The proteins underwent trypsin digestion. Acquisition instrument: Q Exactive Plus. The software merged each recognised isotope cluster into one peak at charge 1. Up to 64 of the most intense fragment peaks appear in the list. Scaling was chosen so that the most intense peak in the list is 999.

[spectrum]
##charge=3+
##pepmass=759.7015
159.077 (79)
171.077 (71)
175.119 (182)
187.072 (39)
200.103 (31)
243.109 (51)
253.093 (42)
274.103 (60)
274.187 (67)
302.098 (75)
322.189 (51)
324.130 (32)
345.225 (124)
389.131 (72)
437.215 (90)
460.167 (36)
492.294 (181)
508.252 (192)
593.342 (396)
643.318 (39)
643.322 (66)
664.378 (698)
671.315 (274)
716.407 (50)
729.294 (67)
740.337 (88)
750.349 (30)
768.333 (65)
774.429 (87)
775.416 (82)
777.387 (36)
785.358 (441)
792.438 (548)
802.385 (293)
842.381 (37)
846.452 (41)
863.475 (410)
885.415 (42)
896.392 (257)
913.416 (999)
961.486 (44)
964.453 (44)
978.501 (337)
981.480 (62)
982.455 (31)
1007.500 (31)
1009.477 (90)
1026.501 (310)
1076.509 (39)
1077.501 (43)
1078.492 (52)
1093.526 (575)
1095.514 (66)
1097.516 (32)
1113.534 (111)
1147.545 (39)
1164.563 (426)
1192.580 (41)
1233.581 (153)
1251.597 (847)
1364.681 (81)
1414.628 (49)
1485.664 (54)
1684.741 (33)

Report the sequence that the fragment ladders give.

The neutral mass calculated from the precursor m/z 759.7015 and charge 3+ is 2276.083 Da.

The y series goes from the C-terminus, and its starting value is water plus a proton (19.018):
y1 175.119: +156.101 = R
y2 274.187: +99.068 = V
y3 345.225: +71.038 = A
y4 492.294: +147.069 = F
y5 593.342: +101.048 = T
y6 664.378: +71.036 = A
y7 792.438: +128.060 = Q
y8 863.475: +71.037 = A
y9 978.501: +115.026 = D
y10 1093.526: +115.025 = D
y11 1164.563: +71.037 = A
y12 1251.597: +87.034 = S
y13 1364.681: +113.084 = L/I
From the last y ion to the whole peptide (MH+): 912.41 = a gap, not read here

b-ion series, N-terminus onward, starting at 1.007 (a proton):
b? 322.189: +321.182 = a gap, not read here
b? 437.215: +115.026 = D
b? 508.252: +71.037 = A
b? 671.315: +163.063 = Y
b? 785.358: +114.043 = N
b? 913.416: +128.058 = Q
b? 1026.501: +113.085 = L/I
b? 1113.534: +87.033 = S
b? 1414.628: +301.094 = perhaps D + W (order unknown)
b? 1485.664: +71.036 = A

Combined: [321.182]DAYNQLSADDAQATFAVR. These steps give only the mass of each gap. I and L are not distinguished.

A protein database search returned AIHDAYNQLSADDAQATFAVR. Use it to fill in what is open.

AIH weighs 321.180, for the gap of 321.182.
The whole peptide comes to 2276.082 Da, against 2276.083 measured.

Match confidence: 99%
Explained peaks: 159.077 internal SA; 175.119 y1; 187.072 internal DA; 200.103 internal AQ; 243.109 internal NQ; 253.093 internal HD; 274.103 internal SAD; 274.187 y2; 302.098 internal ADD; 322.189 b3; 324.130 internal HDA; 345.225 y3; 389.131 internal SADD; 437.215 b4; 492.294 y4; 508.252 b5; 593.342 y5; 643.322 a6; 664.378 y6; 671.315 b6; 768.333 b7-NH3; 774.429 y7-H2O; 775.416 y7-NH3; 785.358 b7; 792.438 y7; 846.452 y8-NH3; 863.475 y8; 896.392 b8-NH3; 913.416 b8; 978.501 y9; 1009.477 b9-NH3; 1026.501 b9; 1076.509 y10-NH3; 1093.526 y10; 1095.514 b10-H2O; 1113.534 b10; 1147.545 y11-NH3; 1164.563 y11; 1233.581 y12-H2O; 1251.597 y12; 1364.681 y13; 1414.628 b13; 1485.664 b14